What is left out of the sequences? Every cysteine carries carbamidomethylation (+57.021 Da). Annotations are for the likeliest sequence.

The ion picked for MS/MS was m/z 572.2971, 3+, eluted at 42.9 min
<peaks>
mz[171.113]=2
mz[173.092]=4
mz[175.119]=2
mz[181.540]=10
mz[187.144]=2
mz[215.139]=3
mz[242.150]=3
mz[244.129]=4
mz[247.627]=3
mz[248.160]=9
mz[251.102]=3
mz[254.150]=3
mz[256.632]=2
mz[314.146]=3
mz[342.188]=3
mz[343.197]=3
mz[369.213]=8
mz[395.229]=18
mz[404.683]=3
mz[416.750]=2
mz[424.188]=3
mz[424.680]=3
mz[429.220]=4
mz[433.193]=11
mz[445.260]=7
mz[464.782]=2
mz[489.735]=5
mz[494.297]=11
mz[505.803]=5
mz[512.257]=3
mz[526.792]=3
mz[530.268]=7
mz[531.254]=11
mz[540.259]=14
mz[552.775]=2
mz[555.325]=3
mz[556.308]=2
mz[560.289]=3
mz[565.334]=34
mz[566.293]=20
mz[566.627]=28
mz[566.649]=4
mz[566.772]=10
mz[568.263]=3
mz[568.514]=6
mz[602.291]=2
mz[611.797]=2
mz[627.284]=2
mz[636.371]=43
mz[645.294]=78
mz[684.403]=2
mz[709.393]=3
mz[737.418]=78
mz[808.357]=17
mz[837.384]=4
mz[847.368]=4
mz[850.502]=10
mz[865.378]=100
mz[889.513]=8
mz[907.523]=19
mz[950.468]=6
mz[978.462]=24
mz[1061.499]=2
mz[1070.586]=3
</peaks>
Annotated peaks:
171.113  internal-GL
173.092  internal-TA
187.144  internal-LT-CO
215.139  internal-LT
242.150  internal-AAV
244.129  internal-TAA
248.160  y2
256.632  b5-H2O++
314.146  b6-H2O++
342.188  b3
343.197  internal-GLTA
369.213  y7++
395.229  y3
404.683  b7++
416.750  y8-H2O++
424.188  b8-H2O++
424.680  b8-NH3++
429.220  b4
433.193  b8++
445.260  y9-H2O++
489.735  b9++
494.297  y4
512.257  b5-H2O
526.792  y10-H2O++
530.268  b5
531.254  b10-H2O++
540.259  b10++
565.334  y5
566.293  precursor-H2O+++
566.627  precursor-H2O+++ 13C
566.772  b11-H2O++
602.291  b12-H2O++
627.284  b6-H2O
636.371  y6
645.294  b6
737.418  y7
808.357  b7
837.384  a8
847.368  b8-H2O
850.502  y8
865.378  b8
889.513  y9-H2O
907.523  y9
950.468  a9
978.462  b9
1061.499  b10-H2O
1070.586  y10
Leading candidate: RANSTDYGLTAAVFTK [almost certain]
Molecular formula: C75H119N21O25 | Matched intensity: 91% | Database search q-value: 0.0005 | Species: Homo sapiens | Order not shown by the fragments: R1-N3, T15-K16

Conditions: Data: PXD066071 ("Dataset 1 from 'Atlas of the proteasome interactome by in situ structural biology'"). Species sampled: Homo sapiens. Sample details: treatment: in situ SDA crosslinking with UV; fraction: SEC fraction 9. The enzyme used for digestion was trypsin. Acquisition was done on Orbitrap Eclipse.